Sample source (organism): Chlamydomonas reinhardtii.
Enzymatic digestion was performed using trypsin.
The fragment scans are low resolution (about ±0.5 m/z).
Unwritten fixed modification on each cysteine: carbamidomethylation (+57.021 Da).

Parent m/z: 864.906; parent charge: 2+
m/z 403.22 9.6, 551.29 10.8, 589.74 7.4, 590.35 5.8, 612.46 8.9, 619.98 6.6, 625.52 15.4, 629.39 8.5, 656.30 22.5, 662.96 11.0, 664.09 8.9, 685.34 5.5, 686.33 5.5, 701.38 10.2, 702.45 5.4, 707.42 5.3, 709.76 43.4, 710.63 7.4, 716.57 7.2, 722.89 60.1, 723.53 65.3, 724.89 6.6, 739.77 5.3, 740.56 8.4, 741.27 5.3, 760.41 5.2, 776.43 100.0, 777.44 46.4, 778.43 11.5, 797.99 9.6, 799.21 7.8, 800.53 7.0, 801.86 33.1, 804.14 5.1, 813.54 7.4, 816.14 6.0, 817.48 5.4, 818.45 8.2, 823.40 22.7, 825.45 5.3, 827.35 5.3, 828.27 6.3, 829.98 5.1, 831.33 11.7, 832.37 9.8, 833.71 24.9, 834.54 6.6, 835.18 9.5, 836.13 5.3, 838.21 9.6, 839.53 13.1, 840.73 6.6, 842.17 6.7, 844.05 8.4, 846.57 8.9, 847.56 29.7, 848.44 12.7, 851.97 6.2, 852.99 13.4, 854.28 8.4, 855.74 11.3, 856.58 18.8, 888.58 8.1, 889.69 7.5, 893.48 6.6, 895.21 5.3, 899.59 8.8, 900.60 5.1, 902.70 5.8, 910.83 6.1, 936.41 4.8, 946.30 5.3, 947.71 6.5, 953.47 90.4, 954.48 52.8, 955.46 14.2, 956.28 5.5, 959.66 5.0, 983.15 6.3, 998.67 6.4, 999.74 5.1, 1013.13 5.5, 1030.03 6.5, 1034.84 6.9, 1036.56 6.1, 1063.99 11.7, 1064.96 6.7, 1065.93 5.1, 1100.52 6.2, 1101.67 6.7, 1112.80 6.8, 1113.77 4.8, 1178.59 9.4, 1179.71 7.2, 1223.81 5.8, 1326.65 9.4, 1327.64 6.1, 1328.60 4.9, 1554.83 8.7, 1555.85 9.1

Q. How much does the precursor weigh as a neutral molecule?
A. (m/z − 1.00728) × 2 = 1727.797 Da.

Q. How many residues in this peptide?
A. 14 residues in total.

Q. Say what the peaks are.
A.
403.22 y3
551.29 b5
612.46 y5-NH3
629.39 y5
707.42 b6
776.43 y6
777.44 y6 isotope
838.21 b7
855.74 precursor-H2O++
936.41 b8-NH3
953.47 b8
954.48 b8 isotope
1100.52 b9
1178.59 y9
1179.71 y9 isotope
1326.65 b11
1327.64 b11 isotope
1554.83 b13
1555.85 b13 isotope

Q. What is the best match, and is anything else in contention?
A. HIQGDRMDFPEVER
Confidence: 99%

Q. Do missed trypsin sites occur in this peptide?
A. 1; cleavage was missed after R6.

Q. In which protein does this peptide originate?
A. 38 kDa ribosome-associated protein (Rap38, Q6Y682), residues 116 to 129.